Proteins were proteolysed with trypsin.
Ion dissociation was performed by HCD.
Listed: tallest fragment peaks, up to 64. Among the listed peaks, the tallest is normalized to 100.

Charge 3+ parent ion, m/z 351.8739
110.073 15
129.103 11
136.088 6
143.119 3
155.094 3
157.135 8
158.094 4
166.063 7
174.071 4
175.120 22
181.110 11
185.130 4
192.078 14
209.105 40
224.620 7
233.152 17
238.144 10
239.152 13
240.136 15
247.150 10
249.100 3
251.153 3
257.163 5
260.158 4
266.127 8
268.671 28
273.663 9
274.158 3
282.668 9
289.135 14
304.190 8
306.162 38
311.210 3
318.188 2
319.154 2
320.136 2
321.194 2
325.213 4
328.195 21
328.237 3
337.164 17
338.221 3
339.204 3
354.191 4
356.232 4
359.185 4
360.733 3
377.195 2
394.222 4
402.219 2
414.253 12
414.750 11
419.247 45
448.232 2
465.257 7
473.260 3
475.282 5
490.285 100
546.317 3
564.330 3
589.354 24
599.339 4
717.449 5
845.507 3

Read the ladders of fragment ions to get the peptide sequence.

The precursor is at m/z 351.8739, its charge is 3+, and its neutral mass is 1052.600 Da.

y series, read from the C-terminus, starting from water plus a proton (19.018):
y1 175.120: +156.102 = R
y2 306.162: +131.042 = M
y3 419.247: +113.085 = L/I
y4 490.285: +71.038 = A
y5 589.354: +99.069 = V
y6 717.449: +128.095 = K
y7 845.507: +128.058 = Q
Subtract the last y ion from the whole peptide (MH+): 208.10 = possibly A + H (order not shown)

From a start of one proton (1.007), the b ions read from the N-terminal end:
b2 209.105: +208.098 = possibly A + H (order not shown)
b3 337.164: +128.059 = Q
b4 465.257: +128.093 = K
b5 564.330: +99.073 = V

That gives [208.098]QKVALMR; these steps do not settle the rest. L = Leu or Ile.

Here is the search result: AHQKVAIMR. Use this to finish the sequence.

AH accounts for the 208.098 gap (calc. 208.096).
Peptide mass: 1052.591 Da (calculated).

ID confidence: confident, 99%
Peaks accounted for:
immonium H	110.073
int. AI-CO	157.135
y1-NH3	158.094
y1	175.120
a2	181.110
int. AI	185.130
b2	209.105
b4-NH3^2+	224.620
int. QK	257.163
int. HQ	266.127
b5-H2O^2+	273.663
b5-NH3^2+	274.158
b5^2+	282.668
y2-NH3	289.135
y2	306.162
b6^2+	318.188
b3-H2O	319.154
b3-NH3	320.136
y8^3+	328.195
b3	337.164
int. QKV	356.232
int. HQK	394.222
y3-NH3	402.219
y7-NH3^2+	414.750
y3	419.247
b4-NH3	448.232
b4	465.257
y4-NH3	473.260
y4	490.285
b5-H2O	546.317
b5	564.330
y5	589.354
y6	717.449
y7	845.507